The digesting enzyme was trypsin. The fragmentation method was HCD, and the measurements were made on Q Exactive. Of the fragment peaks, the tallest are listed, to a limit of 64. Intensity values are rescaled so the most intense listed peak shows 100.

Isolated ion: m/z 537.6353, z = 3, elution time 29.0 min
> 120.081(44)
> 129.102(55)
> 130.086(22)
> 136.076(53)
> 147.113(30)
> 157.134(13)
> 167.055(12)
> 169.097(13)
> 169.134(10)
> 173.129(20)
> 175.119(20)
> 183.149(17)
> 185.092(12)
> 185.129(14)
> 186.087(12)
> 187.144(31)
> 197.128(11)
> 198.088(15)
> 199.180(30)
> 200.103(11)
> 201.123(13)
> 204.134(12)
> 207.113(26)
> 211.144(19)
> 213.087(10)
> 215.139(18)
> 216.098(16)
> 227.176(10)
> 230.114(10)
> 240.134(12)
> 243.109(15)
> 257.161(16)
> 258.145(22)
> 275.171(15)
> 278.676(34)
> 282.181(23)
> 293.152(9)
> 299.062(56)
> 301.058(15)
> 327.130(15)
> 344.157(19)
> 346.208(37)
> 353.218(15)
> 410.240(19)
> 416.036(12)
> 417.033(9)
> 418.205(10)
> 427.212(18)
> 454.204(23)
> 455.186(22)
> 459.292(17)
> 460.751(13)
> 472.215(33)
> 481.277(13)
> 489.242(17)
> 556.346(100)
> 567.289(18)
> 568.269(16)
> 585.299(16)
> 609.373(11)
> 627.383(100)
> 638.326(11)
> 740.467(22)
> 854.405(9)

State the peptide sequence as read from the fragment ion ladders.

The uncharged mass of the precursor at m/z 537.6353 (3+) is 1609.884 Da.

y series, read from the C-terminus, beginning at water plus a proton (19.018):
y1 147.113: +128.095 = K
y2 275.171: +128.058 = Q
y3 346.208: +71.037 = A
y4 459.292: +113.084 = L/I
y5 556.346: +97.054 = P
y6 627.383: +71.037 = A
y7 740.467: +113.084 = L/I
Final y -> MH+: 870.42 = unidentified residues

b ladder, starting at 1.007 for a proton, read from the N-terminus:
b2 230.114: +229.107 = a gap that may be Q + T (this step gives no order)
b3 344.157: +114.043 = N
b4 472.215: +128.058 = Q
b5 585.299: +113.084 = L/I

Joining the ladders at b 585.299 and y 740.467: 286.13 = unidentified residues

Combined: <229.107>NQL<286.13>LAPLAQK. These steps give only the mass of each gap. Any L could be I.

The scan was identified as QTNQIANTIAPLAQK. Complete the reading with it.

The gap of 229.107 is QT, calculated 229.106.
The gap of 286.13 is ANT, calculated 286.128.
Calculated mass 1609.879 Da; observed 1609.884 Da.

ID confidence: secure, 99%
Identified fragments:
- 129.102: y1-H2O
- 130.086: y1-NH3
- 147.113: y1
- 157.134: internal-IA-CO
- 169.097: internal-AP
- 183.149: internal-PL-CO
- 185.129: internal-IA
- 186.087: internal-AN
- 187.144: internal-TI-CO
- 197.128: internal-TI-H2O
- 198.088: internal-TN-H2O
- 200.103: internal-AQ
- 211.144: internal-PL
- 213.087: b2-NH3
- 215.139: internal-TI
- 216.098: internal-TN
- 230.114: b2
- 243.109: internal-NQ
- 257.161: y2-H2O
- 258.145: y2-NH3
- 275.171: y2
- 278.676: y5^2+
- 282.181: internal-IAP
- 327.130: b3-NH3
- 344.157: b3
- 346.208: y3
- 353.218: internal-APLA
- 410.240: internal-PLAQ
- 454.204: b4-H2O
- 455.186: b4-NH3
- 459.292: y4
- 472.215: b4
- 556.346: y5
- 567.289: b5-H2O
- 568.269: b5-NH3
- 585.299: b5
- 627.383: y6
- 638.326: b6-H2O
- 740.467: y7
- 854.405: b8-NH3